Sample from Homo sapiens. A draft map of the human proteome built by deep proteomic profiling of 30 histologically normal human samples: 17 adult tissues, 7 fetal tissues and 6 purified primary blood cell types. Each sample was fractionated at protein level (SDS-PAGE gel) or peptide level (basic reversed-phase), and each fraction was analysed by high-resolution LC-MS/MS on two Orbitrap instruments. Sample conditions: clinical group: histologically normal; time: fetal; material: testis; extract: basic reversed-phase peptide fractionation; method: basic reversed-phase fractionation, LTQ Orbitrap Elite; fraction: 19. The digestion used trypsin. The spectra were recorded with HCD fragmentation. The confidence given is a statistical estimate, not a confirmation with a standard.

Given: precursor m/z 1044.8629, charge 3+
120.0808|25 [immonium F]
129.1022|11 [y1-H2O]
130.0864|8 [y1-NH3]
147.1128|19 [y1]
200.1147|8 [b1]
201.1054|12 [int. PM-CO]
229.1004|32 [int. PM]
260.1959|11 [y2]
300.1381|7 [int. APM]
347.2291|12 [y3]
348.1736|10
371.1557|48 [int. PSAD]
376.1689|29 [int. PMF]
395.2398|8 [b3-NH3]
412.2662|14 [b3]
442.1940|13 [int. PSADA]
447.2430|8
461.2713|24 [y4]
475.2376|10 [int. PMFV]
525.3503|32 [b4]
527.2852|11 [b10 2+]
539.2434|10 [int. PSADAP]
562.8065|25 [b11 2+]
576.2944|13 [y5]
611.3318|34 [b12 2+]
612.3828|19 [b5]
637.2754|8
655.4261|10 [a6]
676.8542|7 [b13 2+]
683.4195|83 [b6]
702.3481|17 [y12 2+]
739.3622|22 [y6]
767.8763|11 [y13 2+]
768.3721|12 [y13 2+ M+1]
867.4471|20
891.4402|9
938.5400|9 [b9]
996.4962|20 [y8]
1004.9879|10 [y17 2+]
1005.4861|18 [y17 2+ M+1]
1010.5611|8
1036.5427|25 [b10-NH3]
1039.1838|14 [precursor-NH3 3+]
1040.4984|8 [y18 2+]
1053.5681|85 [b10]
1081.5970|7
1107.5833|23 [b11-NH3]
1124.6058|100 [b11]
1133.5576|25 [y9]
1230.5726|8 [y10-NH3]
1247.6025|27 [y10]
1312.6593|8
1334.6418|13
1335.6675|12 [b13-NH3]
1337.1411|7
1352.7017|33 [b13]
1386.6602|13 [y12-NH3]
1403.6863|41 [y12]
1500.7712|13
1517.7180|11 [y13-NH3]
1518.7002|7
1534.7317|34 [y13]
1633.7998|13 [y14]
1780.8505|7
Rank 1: (+43.01)-RVIISAPSADAPMFVMGVNHEKYDNSLK - 99%
Share of listed intensity explained: 90%
Bond coverage: 22 of 27
Taxon: Homo sapiens
Neutral mass: 3131.567 Da